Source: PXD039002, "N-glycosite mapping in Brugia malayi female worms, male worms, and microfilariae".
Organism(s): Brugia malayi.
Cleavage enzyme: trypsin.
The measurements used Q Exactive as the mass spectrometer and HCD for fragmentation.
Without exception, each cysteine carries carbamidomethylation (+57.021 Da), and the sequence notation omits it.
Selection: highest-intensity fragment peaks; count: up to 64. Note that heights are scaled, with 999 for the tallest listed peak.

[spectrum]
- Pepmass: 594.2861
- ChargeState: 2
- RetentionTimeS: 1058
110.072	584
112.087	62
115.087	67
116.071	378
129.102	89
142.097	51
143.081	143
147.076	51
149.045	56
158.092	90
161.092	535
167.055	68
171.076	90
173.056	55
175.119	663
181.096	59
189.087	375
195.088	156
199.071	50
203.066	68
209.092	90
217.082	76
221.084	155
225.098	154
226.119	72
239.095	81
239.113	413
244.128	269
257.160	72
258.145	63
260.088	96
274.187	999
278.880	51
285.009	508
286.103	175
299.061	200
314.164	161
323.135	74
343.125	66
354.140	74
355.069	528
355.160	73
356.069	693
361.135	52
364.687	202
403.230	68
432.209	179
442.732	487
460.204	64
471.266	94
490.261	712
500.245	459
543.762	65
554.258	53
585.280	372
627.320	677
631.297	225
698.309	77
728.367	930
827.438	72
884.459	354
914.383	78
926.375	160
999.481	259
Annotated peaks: y1 +R (175.119) | y2 +V (274.187) | y3 +E (403.230) | y4 +S (490.261) | y5 +H (627.320) | y5^2+ (314.164) | y6 +T (728.367) | y6^2+ (364.687) | y7 +V (827.438) | y8 +G (884.459) | y8^2+ (442.732) | y9 +D (999.481) | y9^2+ (500.245) | y10^2+ +S (543.762) | b2 +TS (189.087) | b4 +DG (361.135) | b5 +V (460.204) | b7 +TH (698.309) | b9 +SE (914.383) | y1-NH3 (158.092) | y2-NH3 (257.160) | b2-H2O (171.076) | b3-H2O (286.103) | b4-H2O (343.125) | a2 (161.092) | a5 (432.209) | prec-H2O^2+ (585.280) | internal DG (173.056) | internal SE-H2O (199.071) | internal SD (203.066) | internal SE (217.082) | internal HS (225.098) | internal TH (239.113) | internal GVT (258.145) | internal SDG (260.088) | internal HSE (354.140) | imm. H (110.072) | imm. R-NH3 (112.087)
Candidate sequences:
#1 TSDGVTHSEVR: 99%
Mods: none | Monoisotopic mass: 1186.5578 Da | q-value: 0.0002 | Source protein: UNC-52/Perlecan, putative (Bm8494, A0A4E9FES7) | Residues: 75-85 | Species: Brugia malayi | Order not shown by the fragments: none